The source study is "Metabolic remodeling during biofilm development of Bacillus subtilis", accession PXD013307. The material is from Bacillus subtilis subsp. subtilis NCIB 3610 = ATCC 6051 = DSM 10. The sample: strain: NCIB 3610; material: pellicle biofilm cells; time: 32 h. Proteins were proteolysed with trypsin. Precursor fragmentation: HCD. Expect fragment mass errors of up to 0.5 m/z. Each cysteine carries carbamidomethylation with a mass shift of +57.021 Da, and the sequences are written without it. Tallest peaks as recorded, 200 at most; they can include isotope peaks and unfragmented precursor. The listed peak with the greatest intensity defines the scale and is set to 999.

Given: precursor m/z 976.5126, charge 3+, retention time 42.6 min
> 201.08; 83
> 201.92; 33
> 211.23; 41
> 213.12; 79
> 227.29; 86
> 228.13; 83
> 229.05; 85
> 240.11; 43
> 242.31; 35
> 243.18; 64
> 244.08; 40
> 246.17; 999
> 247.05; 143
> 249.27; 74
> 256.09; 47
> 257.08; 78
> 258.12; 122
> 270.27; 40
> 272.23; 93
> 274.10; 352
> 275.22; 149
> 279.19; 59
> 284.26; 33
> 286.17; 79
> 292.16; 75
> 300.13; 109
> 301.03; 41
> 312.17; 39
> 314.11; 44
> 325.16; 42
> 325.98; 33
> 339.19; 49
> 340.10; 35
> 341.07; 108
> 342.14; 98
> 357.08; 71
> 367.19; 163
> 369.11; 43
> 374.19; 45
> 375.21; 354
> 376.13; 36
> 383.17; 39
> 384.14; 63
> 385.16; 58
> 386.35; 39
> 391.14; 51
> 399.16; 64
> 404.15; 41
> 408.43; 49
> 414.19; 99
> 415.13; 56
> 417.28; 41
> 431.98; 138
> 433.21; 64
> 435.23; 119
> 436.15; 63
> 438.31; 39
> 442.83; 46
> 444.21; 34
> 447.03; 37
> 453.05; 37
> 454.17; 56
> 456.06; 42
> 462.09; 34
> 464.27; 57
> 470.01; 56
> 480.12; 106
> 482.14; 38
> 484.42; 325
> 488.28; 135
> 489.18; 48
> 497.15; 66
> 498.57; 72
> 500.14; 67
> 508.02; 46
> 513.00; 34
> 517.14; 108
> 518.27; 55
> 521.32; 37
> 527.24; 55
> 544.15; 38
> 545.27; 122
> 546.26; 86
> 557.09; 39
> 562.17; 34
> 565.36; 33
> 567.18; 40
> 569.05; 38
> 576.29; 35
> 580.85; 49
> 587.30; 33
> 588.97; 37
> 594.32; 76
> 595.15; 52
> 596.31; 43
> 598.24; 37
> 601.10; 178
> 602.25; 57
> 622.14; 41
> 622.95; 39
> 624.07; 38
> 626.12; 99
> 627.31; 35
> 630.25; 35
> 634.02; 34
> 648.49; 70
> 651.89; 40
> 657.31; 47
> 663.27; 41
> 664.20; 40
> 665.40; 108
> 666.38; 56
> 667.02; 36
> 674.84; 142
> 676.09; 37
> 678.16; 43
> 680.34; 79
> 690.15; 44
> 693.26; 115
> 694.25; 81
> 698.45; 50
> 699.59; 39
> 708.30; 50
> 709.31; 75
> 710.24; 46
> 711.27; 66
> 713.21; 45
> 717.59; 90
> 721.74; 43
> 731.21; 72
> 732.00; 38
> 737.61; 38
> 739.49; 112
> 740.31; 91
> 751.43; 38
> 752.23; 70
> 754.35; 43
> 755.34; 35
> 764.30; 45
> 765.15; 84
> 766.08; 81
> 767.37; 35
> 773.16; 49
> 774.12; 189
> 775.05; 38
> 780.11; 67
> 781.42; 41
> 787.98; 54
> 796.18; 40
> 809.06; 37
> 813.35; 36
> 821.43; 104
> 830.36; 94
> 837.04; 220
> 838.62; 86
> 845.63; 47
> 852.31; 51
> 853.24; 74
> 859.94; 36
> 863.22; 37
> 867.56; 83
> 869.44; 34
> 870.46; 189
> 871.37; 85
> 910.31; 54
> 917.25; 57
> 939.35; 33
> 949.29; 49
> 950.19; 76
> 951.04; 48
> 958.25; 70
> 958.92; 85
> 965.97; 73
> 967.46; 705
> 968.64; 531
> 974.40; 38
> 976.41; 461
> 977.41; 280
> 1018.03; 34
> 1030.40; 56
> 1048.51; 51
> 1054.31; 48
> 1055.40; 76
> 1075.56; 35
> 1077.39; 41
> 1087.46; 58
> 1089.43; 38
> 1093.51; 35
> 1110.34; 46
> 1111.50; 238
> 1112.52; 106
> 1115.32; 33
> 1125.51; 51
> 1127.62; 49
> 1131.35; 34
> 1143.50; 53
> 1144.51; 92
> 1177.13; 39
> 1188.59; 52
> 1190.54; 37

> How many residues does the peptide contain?
27 residues.

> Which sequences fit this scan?
#1 CLTGLYKPDKGDILIEGSPPGDINVQK - confident, 99%

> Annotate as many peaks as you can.
246.17 a2+, 967.46 y9+, 968.64 y9+ 13C, 375.21 b3+, 274.10 b2+, 484.42 y9++, 1111.50 y11+, 870.46 y8+, 674.84 b12++, 431.98 b4+, 488.28 y4+, 258.12 y2-NH3+, 545.27 b5+, 1112.52 y11+ 13C, 414.19 b4-H2O+, 871.37 y8+ 13C, 1048.51 b9+, 708.30 b6+, 489.18 y4+ 13C, 374.19 y3+, 376.13 b3+ 13C

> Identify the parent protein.
SkfA peptide export ATP-binding protein SkfE (skfE, O31427), residues 48 to 74.

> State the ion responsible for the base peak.
That's a2+ at m/z 246.17, in other words the first 2 residues (CL), charge 1+, minus CO.

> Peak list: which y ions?
y3, y4, y8, y9 and y11.

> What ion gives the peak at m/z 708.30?
The signal at m/z 708.30 is annotated b6+: the first 6 residues (CLTGLY), charge 1+.